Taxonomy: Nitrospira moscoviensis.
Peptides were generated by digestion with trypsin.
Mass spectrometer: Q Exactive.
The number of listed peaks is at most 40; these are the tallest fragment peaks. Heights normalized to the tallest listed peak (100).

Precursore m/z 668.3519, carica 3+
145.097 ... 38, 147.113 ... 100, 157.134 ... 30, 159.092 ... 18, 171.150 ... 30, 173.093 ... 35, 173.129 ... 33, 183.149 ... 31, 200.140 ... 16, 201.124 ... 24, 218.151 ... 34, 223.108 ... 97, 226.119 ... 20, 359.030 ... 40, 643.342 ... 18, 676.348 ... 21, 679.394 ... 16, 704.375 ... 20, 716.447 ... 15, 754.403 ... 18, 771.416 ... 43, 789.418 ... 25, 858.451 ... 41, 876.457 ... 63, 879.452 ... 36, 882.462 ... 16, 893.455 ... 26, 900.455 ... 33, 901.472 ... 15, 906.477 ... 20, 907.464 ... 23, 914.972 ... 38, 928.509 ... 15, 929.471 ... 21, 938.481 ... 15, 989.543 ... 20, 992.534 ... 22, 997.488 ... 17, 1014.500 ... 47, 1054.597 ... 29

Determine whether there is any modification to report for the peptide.
No reportable modification.

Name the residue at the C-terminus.
Lysine, written K.

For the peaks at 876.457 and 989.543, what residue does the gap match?
Measured gap 113.086 versus residue mass 113.084: a match to leucine or isoleucine (L/I).

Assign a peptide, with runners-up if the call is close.
ATPRYSLSLNEFRSYAK
Reliability: firm

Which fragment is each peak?
| m/z | ion |
|---|---|
| 147.11 | y(1) |
| 876.46 | b(8) |
| 1014.50 | y(8) |
| 771.42 | y(6) |
| 858.45 | b(8)-H2O |
| 145.10 | a(2) |
| 173.09 | b(2) |
| 218.15 | y(2) |
| 900.46 | y(7) |
| 893.46 | b(15)²⁺ |
| 789.42 | b(7) |
| 201.12 | y(2)-NH3 |
| 907.46 | y(15)-NH3²⁺ |
| 676.35 | b(6) |
| 704.38 | int(PRYSLS) |
| 989.54 | b(9) |
| 997.49 | y(8)-NH3 |
| 200.14 | y(2)-H2O |